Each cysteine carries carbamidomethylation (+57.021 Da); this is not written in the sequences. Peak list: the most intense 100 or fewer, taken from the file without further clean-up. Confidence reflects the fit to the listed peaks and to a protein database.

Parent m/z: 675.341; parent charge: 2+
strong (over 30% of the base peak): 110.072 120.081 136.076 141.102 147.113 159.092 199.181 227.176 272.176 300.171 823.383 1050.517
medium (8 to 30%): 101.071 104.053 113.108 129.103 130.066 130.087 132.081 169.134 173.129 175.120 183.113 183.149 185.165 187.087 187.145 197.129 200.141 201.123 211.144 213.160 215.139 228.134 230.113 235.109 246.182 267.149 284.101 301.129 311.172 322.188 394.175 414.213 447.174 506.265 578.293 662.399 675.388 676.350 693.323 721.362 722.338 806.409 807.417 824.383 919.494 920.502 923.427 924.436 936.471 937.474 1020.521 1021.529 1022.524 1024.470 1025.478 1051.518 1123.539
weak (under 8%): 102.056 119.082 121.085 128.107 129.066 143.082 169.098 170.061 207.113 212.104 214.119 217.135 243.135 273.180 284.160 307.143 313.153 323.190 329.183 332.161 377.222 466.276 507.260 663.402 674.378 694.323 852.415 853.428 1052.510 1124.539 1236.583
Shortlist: {"IWNLTSEEMVK": "fairly high"}
Mods: none
Chemical formula: C60H96N14O19S
Theoretical neutral mass: 1348.6697 Da
Explained intensity: 29%
Cleavages seen: 9 of 10
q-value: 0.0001
Precursor neutral mass: 1348.667 Da
Residues whose order the peaks leave open: S6-E7
Marked peaks:
- 272.176: a2+
- 1050.517: y9+
- 159.092: immonium W
- 300.171: b2+
- 147.113: y1+
- 823.383: y7+
- 1051.518: y9+ M+1
- 129.103: y1-H2O+
- 936.471: y8+
- 414.213: b3+
- 722.338: y6+
- 130.087: y1-NH3+
- 824.383: y7+ M+1
- 104.053: immonium M
- 937.474: y8+ M+1
- 246.182: y2+
- 506.265: y4+
- 447.174: internal-TSEE
- 1236.583: y10+
- 273.180: a2+ M+1
- 377.222: y3+
- 102.056: immonium E
Another precursor seems to contribute: VTQTLLDAISCK (2+), giving b2+ 201.123, y2+ 307.143, b3+ 329.183, y3+ 394.175, y4+ 507.260, y5+ 578.293, y6+ 693.323, y7+ 806.409, y8+ 919.494

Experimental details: Proteins were subjected to digestion with trypsin. Spectra were acquired by HCD fragmentation.